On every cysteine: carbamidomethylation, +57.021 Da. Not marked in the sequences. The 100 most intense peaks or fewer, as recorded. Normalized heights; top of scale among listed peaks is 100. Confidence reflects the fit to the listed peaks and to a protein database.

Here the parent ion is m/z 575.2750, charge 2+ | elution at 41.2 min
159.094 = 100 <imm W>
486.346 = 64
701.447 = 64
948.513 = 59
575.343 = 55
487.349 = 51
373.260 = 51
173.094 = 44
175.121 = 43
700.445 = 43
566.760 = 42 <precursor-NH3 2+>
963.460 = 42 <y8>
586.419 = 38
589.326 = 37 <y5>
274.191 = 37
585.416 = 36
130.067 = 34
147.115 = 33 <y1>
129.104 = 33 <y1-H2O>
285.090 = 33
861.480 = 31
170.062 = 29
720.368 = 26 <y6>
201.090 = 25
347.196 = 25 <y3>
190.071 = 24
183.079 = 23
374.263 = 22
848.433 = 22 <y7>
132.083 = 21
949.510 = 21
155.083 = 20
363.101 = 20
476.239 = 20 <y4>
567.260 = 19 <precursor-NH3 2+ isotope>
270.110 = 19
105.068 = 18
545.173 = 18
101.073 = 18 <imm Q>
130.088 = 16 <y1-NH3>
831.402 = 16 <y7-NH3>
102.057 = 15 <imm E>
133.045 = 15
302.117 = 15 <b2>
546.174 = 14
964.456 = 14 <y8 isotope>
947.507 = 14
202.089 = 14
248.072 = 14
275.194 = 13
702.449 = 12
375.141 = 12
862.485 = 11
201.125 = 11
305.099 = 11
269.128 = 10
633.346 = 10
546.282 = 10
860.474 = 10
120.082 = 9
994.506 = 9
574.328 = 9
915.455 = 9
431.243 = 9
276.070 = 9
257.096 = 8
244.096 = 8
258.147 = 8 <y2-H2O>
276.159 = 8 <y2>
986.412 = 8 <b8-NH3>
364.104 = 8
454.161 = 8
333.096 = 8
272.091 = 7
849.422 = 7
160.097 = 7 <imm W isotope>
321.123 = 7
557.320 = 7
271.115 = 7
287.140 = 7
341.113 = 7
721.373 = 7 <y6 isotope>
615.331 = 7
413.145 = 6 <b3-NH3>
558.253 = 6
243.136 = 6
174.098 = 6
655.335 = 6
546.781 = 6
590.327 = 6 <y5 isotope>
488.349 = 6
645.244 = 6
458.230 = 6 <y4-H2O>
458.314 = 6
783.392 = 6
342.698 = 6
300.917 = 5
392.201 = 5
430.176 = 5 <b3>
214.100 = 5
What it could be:
#1 WDQMLEAEK, 0.99
Formula: C50H76N12O17S | Precursor error: +15.9 ppm | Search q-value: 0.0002 | Protein match: Peptide ABC transporter substrate-binding protein (RAK27_15790, A0AAW9JWV7) | Location: 508-516 | Species: Carnobacterium maltaromaticum | Neutral mass: 1148.535 Da

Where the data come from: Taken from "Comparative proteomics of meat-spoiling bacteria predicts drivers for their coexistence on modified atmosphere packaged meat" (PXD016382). Experimental condition: material: bacterial cells; medium: meat simulation medium; time: exponential growth phase. Enzyme used for proteolysis: trypsin. The measurements used Q Exactive HF-X as the mass spectrometer and HCD for fragmentation.